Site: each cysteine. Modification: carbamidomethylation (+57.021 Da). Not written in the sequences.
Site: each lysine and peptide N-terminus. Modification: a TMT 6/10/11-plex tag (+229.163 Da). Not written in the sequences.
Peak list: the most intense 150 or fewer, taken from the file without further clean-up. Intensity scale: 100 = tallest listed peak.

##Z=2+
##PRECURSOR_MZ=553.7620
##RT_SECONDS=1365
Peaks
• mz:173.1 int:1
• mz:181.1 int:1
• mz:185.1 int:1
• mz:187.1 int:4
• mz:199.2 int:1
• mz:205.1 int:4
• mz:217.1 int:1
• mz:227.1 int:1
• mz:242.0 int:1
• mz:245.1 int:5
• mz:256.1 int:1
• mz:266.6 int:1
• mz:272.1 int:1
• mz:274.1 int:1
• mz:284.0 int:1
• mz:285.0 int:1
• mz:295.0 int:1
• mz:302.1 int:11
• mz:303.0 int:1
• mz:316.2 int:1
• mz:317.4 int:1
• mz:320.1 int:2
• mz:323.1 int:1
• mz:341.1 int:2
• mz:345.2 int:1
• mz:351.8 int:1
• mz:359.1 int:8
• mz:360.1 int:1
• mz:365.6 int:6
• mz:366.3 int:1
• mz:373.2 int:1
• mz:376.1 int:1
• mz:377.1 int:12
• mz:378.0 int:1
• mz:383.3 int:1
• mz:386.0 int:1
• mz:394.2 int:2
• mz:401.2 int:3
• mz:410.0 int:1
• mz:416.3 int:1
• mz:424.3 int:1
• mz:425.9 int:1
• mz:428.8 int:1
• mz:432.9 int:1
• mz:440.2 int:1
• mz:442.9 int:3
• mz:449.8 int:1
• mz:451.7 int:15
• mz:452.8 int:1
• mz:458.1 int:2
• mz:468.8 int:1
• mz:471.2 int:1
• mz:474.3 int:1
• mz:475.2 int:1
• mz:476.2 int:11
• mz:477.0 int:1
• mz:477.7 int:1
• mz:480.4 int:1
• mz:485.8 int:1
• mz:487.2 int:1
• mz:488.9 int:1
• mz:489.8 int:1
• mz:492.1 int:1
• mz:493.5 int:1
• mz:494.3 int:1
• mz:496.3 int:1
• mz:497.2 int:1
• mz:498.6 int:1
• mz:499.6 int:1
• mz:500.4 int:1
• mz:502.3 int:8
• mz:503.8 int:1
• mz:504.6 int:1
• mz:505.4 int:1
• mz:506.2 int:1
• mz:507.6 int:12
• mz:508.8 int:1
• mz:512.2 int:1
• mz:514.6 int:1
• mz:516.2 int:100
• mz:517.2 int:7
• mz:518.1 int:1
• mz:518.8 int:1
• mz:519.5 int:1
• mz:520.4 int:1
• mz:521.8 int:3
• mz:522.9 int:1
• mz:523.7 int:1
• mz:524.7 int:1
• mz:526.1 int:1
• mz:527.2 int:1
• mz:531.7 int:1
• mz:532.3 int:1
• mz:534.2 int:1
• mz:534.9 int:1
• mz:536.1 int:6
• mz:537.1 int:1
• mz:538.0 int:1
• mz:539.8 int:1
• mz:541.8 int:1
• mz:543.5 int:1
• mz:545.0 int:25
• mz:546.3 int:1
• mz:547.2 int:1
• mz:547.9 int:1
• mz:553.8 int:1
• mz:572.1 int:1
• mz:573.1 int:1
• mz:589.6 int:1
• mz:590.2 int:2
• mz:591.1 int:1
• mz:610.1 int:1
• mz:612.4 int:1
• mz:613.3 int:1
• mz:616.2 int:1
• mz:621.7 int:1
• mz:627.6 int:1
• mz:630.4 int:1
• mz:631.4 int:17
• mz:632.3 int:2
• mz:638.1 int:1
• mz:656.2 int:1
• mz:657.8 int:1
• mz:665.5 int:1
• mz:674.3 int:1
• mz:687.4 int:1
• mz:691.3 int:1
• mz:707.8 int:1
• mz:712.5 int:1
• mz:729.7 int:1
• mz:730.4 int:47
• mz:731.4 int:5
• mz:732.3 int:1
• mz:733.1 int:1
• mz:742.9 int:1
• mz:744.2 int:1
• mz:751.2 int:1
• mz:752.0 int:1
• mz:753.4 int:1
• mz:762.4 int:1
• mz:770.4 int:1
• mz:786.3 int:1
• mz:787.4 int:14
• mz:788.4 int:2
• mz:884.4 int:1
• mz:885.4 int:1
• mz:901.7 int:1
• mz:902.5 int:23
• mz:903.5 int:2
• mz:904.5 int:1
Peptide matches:
- DATNVGDEG (prob. 99%)
Modifications: only the fixed ones
Chemical formula: C41[13C]4H72N11[15N]O20
Calculated monoisotopic mass: 1105.5090 Da
Precursor error: +0.4 ppm
Share of listed intensity explained: 49%
Backbone bonds with an ion: 5 of 8
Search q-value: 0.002
Peptide ends: one end was not made by the enzyme
Order not fixed by the main ion series: D1-T3, E8-G9
Peaks accounted for:
730.4: b5
545.0: p-H2O²⁺
902.5: b7
631.4: b4
787.4: b6
377.1: y4
302.1: y3-H2O
476.2: y5
359.1: y4-H2O
731.4: b5 13C
187.1: y2-H2O
205.1: y2
320.1: y3
590.2: y6
788.4: b6 13C
903.5: b7 13C
632.3: b4 13C
477.0: y5 13C
378.0: y4 13C
360.1: y4-H2O 13C
591.1: y6 13C

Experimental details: Sample origin: Homo sapiens. Recorded for this sample: fraction: 18. The sample was digested using trypsin. Acquired on Orbitrap Fusion Lumos with CID. MS2 resolution: low (0.5 m/z tolerance).